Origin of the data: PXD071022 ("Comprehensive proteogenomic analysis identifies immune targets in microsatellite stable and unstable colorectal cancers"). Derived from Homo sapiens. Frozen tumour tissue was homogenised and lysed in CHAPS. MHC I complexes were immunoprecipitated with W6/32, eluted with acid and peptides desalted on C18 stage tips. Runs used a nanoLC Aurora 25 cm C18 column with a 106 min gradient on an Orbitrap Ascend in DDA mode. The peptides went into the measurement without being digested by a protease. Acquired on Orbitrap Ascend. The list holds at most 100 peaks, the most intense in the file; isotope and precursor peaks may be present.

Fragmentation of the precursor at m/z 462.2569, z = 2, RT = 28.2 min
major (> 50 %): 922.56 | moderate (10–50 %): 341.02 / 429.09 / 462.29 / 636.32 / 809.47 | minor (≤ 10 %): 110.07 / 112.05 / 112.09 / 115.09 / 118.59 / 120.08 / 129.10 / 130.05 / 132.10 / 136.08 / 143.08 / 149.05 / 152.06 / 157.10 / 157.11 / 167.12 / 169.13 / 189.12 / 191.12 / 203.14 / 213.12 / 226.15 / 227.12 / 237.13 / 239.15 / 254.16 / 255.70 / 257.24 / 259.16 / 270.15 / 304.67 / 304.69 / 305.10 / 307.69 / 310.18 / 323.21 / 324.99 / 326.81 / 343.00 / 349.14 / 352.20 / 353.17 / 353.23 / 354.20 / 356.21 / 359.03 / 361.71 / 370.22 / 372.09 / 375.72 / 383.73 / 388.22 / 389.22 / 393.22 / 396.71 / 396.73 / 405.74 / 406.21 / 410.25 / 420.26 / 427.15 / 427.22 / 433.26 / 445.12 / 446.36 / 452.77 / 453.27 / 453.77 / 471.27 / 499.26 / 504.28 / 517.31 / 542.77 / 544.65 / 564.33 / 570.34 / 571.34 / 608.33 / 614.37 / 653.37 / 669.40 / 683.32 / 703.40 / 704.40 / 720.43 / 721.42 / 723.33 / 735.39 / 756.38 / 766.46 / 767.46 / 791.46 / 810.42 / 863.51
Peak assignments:
| m/z | ion |
|---|---|
| 132.10 | y1 +L |
| 189.12 | y2 +G |
| 254.16 | b2 +RP |
| 499.26 | b5 +SSA |
| 636.32 | b6 +H |
| 735.39 | b7 +V |
| 396.71 | b8(2+) +G |
| 237.13 | b2-NH3 |
| 471.27 | a5 |
| 608.33 | a6 |
| 110.07 | H immonium |
| 112.09 | R-NH3 immonium |
Putative peptide: RPSSAHVGL (confidence 0.90)
Modified residues: none; Chemical formula: C39H66N14O12; Calculated monoisotopic mass: 922.4985 Da; Explained intensity: 13%; Species: Homo sapiens; Precursor neutral mass: 922.499 Da; Residues the ladder does not order: R1-P2, S3-A5
Further peaks fit a co-eluting peptide: KPPPPPPPP [z=2] - y2 213.12, b2 226.15, y3 310.18, b3 323.21, b4 420.26, y5 504.28, b5 517.31, b6 614.37